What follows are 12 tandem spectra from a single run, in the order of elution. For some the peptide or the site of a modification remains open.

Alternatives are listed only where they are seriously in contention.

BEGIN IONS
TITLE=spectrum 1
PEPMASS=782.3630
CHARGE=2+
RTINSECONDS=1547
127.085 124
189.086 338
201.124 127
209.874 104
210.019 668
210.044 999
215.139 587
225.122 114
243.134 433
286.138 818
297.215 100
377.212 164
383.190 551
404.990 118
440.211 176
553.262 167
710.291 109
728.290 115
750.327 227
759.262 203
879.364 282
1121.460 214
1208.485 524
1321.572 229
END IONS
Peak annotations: y_3 (377.212); y_6 (750.327); y_7 (879.364); y_9 (1121.460); y_10 (1208.485); y_11 (1321.572); b_2 (243.134); b_2-H2O (225.122); a_2 (215.139)
Best candidate: EIISNQEEEDTTR (0.99)
Precursor error: +3.5 ppm
From protein: Peptidase C45 hydrolase domain-containing protein (DDB_G0286197, Q54M57)

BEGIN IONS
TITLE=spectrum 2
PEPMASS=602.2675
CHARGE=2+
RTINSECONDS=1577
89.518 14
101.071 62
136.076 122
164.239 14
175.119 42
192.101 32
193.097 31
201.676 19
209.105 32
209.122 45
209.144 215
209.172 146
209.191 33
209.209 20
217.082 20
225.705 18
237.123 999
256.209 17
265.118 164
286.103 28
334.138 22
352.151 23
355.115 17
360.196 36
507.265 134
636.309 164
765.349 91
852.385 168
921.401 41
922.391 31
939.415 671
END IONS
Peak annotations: y_1 (175.119); y_3 (360.196); y_4 (507.265); y_5 (636.309); y_6 (765.349); y_7 (852.385); y_8 (939.415); b_2 (265.118); b_3 (352.151); y_8-H2O (921.401); y_8-NH3 (922.391); b_3-H2O (334.138); a_2 (237.123); SE internal (217.082); immonium Y (136.076)
Best candidate: TYSSEEFNAR (0.99)
Precursor error: +0.1 ppm
From protein: Cysteine proteinase 4 (cprD, P54639)

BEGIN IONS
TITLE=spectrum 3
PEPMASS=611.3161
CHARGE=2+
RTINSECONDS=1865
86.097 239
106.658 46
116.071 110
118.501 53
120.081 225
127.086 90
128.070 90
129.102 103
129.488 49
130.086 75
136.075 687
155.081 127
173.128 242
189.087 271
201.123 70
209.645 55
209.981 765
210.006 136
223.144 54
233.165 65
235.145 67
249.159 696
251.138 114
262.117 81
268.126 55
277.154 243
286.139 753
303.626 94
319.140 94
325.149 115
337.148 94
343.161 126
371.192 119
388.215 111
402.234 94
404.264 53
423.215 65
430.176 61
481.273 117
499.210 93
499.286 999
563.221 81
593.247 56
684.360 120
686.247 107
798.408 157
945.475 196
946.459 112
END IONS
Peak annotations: y_4 (402.234); y_5 (499.286); y_7 (684.360); y_8 (798.408); y_9 (945.475); b_2 (277.154); y_1-H2O (129.102); y_1-NH3 (130.086); y_5-H2O (481.273); a_2 (249.159); FN internal (262.117); FNG internal (319.140); immonium L/I (86.097); immonium F (120.081); immonium Y (136.075)
Best candidate: YLFNGQPPASK (0.99)
Precursor error: -1.1 ppm
From protein: Phospholipase B-like protein A (plbA, Q550U9)

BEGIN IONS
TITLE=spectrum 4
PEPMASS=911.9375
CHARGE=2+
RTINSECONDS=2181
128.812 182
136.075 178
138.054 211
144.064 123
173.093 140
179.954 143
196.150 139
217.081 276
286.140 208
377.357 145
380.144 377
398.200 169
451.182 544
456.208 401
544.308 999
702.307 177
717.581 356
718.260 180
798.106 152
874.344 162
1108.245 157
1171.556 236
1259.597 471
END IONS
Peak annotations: y_5 (544.308); y_11 (1259.597); b_2 (217.081); b_3 (380.144); b_4 (451.182); PSNV internal (398.200); immonium Y (136.075)
Best candidate: TDYAIAQC[+57.0215]DQLPSNVK (0.90)
Precursor error: +2.0 ppm
From protein: Carbohydrate-binding domain-containing protein (DDB_G0293762, Q54BC0)

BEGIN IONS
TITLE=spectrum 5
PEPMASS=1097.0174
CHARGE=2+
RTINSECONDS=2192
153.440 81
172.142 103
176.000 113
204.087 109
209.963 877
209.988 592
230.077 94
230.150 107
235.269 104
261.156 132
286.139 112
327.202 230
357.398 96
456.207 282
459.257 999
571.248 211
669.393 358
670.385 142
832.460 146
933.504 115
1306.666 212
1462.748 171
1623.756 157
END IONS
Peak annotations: y_2 (261.156); y_4 (459.257); y_6 (669.393); y_7 (832.460); y_8 (933.504); y_12 (1306.666); y_14 (1462.748); b_2 (230.077); b_5 (571.248); TK internal (230.150); PTK internal (327.202)
Best candidate: NDNNLC[+57.0215]GVSSQATYPIPTKN (0.90)
Precursor error: +1.6 ppm
From protein: Counting factor associated protein D (cfaD, Q54TR1)

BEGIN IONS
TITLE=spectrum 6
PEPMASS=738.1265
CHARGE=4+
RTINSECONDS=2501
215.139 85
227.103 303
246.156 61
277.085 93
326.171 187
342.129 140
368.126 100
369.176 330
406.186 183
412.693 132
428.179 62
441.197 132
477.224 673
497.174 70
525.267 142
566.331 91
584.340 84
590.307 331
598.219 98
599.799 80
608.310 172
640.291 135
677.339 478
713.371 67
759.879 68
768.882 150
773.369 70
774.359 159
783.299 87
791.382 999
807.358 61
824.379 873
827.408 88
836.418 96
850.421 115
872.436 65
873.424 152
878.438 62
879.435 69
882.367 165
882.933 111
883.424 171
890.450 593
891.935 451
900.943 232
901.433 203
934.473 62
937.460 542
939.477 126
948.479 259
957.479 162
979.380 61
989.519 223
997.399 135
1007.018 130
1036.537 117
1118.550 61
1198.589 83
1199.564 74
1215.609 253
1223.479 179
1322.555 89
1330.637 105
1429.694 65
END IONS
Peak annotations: y_4 (525.267); y_5 (640.291); y_6++ (369.176); y_7 (824.379); y_7++ (412.693); y_8 (937.460); y_9 (1036.537); y_15++ (890.450); b_5 (584.340); b_13++ (768.882); b_14++ (850.421); b_15++ (900.943); b_16++ (957.479); b_17++ (1007.018); y_7-NH3 (807.358); b_5-H2O (566.331); b_13-H2O++ (759.879); b_15-H2O++ (891.935); b_16-H2O++ (948.479); a_2 (215.139); PDNT internal (428.179)
Best candidate: EINKVETDQLTHQYTLVISPDNTYK (0.99)
Precursor error: +0.1 ppm
From protein: Calreticulin (crtA, Q23858)
Likely also present: GYM[+15.9949]ETGQVDPEVVNSIAC[+57.0215]AR (3+, m/z 738.01): y_2 (246.156); b_3 (368.126); y_3 (406.186); y_4 (477.224); y_5 (590.307); b_5 (598.219); y_6 (677.339); b_7 (783.299); y_7 (791.382); b_8 (882.367); y_9 (989.519); b_9 (997.399); y_11 (1215.609); b_12 (1322.555); y_12 (1330.637)

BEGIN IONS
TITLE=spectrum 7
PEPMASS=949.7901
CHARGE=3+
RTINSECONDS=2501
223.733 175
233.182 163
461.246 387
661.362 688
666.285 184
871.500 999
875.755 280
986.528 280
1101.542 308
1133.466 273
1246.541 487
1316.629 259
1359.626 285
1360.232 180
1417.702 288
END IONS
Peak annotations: y_4 (461.246); y_6 (661.362); y_8 (871.500); y_9 (986.528); y_10 (1101.542); y_12 (1316.629); y_13 (1417.702); b_11 (1133.466); b_12 (1246.541); b_13 (1359.626)
Best candidate: AVTYEAGHC[+57.0215]GSLIATTNDDPISLTNAR (0.90)
Precursor error: -0.7 ppm
From protein: Serine protease K12H4.7 (DDB_G0290409, Q54G47)

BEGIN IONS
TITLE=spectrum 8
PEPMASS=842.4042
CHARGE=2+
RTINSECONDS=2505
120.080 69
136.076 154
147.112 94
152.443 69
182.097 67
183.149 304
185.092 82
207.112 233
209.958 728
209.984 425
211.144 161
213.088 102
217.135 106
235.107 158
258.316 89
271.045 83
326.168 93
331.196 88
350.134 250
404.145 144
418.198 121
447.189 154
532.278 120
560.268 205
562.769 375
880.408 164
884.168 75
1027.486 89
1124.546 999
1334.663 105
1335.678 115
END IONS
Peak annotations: y_1 (147.112); y_8 (880.408); y_9 (1027.486); y_10 (1124.546); y_10++ (562.769); y_12 (1334.663); b_2 (235.107); b_3 (350.134); b_4 (447.189); b_5 (560.268); a_2 (207.112); a_5 (532.278); PL-CO internal (183.149); DP-CO internal (185.092); PL internal (211.144); DP internal (213.088); DPL internal (326.168); immonium F (120.080); immonium Y (136.076); y_12 13C (1335.678)
Best candidate: AYDPLPFSC[+57.0215]QSTAVK (0.99)
Precursor error: -2.1 ppm
From protein: Protein psiF (psiF, Q7YSJ4)

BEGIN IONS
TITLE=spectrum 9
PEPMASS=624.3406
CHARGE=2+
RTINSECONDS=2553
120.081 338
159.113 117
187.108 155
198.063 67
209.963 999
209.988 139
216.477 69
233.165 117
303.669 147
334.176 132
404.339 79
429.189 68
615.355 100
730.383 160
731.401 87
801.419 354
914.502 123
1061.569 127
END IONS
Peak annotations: y_5 (615.355); y_6 (730.383); y_7 (801.419); y_8 (914.502); y_9 (1061.569); b_2 (187.108); b_3 (334.176); a_2 (159.113); immonium F (120.081)
Best candidate: SVFLADINNVR (0.99)
Precursor error: -0.3 ppm
From protein: Palmitoyl-protein thioesterase 1 (ppt1, Q54N35)

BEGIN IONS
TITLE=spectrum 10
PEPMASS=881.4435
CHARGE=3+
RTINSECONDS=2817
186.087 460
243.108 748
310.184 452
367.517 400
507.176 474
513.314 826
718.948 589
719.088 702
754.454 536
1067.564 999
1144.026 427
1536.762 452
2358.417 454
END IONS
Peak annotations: y_4 (513.314); y_6 (754.454); b_2 (186.087); b_3 (243.108)
Best candidate: ANGIQLDFVSTHEYPTDIQPLQR (0.60)

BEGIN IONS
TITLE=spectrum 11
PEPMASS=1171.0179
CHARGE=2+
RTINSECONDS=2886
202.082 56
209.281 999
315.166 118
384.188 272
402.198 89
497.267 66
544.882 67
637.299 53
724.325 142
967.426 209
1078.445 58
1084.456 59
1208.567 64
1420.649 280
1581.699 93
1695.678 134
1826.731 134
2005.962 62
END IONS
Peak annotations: y_6 (637.299); y_7 (724.325); y_9 (967.426); y_11 (1208.567); y_13 (1420.649); y_16 (1826.731); b_2 (202.082); b_3 (315.166); b_4 (402.198); y_10-NH3 (1078.445); b_4-H2O (384.188); b_5-H2O (497.267)
Best candidate: NSLSIMDC[+57.0215]PDLQGWSC[+57.0215]SGSVK (0.99)
Precursor error: +1.2 ppm
From protein: Ribonuclease DdI (ddiA, Q7M438)

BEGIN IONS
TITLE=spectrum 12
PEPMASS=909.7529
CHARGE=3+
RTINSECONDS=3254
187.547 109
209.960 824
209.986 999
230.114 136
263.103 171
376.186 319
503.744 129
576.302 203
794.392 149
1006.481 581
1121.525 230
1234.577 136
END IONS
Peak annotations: y_8 (794.392); y_10 (1006.481); y_10++ (503.744); y_11 (1121.525); y_12 (1234.577); b_2 (263.103); b_3 (376.186); b_5 (576.302)
Best candidate: FDLVTADDPNNQYLDPDAFGGIDSK (0.90)
Precursor error: +0.8 ppm
From protein: Phospholipase B-like protein A (plbA, Q550U9)

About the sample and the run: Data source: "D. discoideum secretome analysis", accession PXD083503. The specimen is from Dictyostelium discoideum. Cells starved 6 h at 50 million cells/mL in phosphate buffer-sorbitol with CaCl2; supernatant cleared by successive centrifugations and 0.22 µm filtration; proteins identified by ESI-LC-MS/MS on a Q Exactive. Sample conditions: material: culture supernatant (secretome); treatment: starvation; time: 6 h; medium: phosphate buffer-sorbitol with 100 µM CaCl2. Peptides were produced with trypsin as the protease. Which instrument? Q Exactive.